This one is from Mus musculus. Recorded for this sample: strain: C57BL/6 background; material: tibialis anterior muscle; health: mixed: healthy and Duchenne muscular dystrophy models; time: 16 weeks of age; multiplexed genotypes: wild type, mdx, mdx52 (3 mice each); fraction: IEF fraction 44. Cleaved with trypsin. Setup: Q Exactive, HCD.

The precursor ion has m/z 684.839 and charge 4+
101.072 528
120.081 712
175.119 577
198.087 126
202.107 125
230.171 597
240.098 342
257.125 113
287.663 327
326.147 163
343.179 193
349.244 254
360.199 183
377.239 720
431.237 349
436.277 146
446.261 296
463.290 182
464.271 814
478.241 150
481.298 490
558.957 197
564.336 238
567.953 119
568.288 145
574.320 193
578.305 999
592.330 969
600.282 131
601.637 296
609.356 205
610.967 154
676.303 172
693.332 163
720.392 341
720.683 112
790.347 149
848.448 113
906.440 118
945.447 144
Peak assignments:
y1 +R	175.119
y3 +GQ	360.199
y4 +A	431.237
y5 +F	578.305
y6 +D	693.332
y8 +VN	906.440
b1 +(tmt)-F	377.239
b2 +S	464.271
b3 +Q	592.330
b4 +Q	720.392
b5 +Q	848.448
y6-NH3	676.303
y7-NH3	790.347
b2-H2O	446.261
b3-H2O	574.320
a1	349.244
a2	436.277
a3	564.336
int QQ	257.125
imm. Q	101.072
imm. F	120.081
whole tag	230.171
Sequence: (tmt)-FSQQQSFVQLLQEVNDFAGQR, carrying a calcium ion in place of two protons (+37.947 Da) at an undetermined site [0.90]
Protein: Cdc42-interacting protein 4 (Trip10, Q8CJ53) | Precursor neutral mass: 2735.327 Da